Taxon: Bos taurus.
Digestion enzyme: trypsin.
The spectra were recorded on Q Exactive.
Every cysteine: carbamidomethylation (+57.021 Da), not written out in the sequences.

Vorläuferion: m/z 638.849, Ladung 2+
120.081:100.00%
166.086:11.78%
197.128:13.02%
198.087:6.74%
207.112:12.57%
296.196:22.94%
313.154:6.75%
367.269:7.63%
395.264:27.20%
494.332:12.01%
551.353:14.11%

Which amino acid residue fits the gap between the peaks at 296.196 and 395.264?
Measured gap 99.068 versus residue mass 99.068: a match to valine (V).

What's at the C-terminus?
F, phenylalanine.

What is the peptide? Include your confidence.
1. VPVVVGPTQSFF (99%)

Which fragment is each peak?
166.086 → y1 +F
313.154 → y2 +F
197.128 → b2 +VP
296.196 → b3 +V
395.264 → b4 +V
494.332 → b5 +V
551.353 → b6 +G
367.269 → a4
120.081 → imm. F